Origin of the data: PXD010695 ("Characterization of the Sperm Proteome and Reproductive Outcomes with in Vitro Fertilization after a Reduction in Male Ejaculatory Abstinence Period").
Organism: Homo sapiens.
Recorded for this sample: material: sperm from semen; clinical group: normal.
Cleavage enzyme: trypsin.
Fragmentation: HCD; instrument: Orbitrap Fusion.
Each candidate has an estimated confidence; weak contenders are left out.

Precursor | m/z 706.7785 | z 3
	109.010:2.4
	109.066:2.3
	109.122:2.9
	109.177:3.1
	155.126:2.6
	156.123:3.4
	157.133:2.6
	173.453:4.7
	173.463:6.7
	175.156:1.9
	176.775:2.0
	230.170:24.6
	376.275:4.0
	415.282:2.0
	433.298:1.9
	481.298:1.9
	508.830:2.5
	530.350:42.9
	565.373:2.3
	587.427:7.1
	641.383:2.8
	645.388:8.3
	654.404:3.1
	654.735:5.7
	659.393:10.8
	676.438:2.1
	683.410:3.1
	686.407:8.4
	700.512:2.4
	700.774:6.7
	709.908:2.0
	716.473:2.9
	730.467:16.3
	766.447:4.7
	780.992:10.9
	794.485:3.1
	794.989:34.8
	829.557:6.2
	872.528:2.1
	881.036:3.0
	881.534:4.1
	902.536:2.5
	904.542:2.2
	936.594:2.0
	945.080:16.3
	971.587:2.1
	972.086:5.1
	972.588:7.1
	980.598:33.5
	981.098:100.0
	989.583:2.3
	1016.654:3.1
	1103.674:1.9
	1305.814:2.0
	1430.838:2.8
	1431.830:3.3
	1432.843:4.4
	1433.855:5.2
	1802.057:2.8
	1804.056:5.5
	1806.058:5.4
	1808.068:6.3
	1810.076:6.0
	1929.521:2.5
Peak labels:
y1+ +K[TMT6plex]: 376.275
y2+ +G: 433.298
y3+ +P: 530.350
y4+ +E: 659.393
y5+ +K[TMT6plex]: 1016.654
y5++: 508.830
y6++ +L: 565.373
y7++ +C[Carbamidomethyl]: 645.388
y8++ +E: 709.908
y9++ +L: 766.447
b1+ +[TMT6plex]-K[TMT6plex]: 587.427
b2+ +L: 700.512
b3+ +E: 829.557
b3++: 415.282
b4+ +C[Carbamidomethyl]: 989.583
b6++ +LK[TMT6plex]: 730.467
b7++ +E: 794.989
y4-H2O+: 641.383
precursor-H2O+++: 700.774
intact tag: 230.170
Sequence: [TMT6plex]-K[TMT6plex]LEC[Carbamidomethyl]LK[TMT6plex]EPGK[TMT6plex] (0.99)
Formula: C84[13C]16H172N18[15N]4O24S; Error: +3.9 ppm; Explained intensity: 38%; Bond coverage: 9 of 9; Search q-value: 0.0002; Protein's organism: Homo sapiens; Observed mass: 2117.314 Da